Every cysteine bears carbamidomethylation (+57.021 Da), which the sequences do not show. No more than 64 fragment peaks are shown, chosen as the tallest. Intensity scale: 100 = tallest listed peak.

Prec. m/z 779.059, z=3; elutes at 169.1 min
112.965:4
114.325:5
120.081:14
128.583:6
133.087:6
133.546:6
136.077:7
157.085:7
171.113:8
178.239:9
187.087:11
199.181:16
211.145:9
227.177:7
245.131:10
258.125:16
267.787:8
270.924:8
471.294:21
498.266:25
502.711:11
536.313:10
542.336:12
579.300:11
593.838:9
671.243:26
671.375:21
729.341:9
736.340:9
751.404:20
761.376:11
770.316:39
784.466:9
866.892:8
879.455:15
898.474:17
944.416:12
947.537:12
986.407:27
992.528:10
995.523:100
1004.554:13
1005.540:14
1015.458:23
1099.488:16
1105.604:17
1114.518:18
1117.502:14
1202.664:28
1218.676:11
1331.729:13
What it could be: {"(+26.02)-HGGDDYVFSLLTGYLEAPAGVK": "75%", "none of these": "25%"}
Peak labels:
  471.294 y5
  542.336 y6
  671.375 y7
  784.466 y8
  947.537 y9
  1004.554 y10
  1105.604 y11
  1218.676 y12
  671.243 b6
  770.316 b7
  502.711 b9²⁺
  1117.502 b10
  986.407 b9-H2O
  1099.488 b10-H2O
  120.081 imm(F)
  136.077 imm(Y)

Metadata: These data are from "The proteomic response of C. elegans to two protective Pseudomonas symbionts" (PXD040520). Organism of origin: Caenorhabditis elegans. Experimental condition: material: whole body; genotype: wild type; treatment: Pseudomonas lurida MYb11; time: 12 h post L4 (young adult); medium: peptone-free medium plates. Protease used: trypsin. Spectra were acquired by HCD fragmentation; the instrument was Orbitrap Fusion Lumos.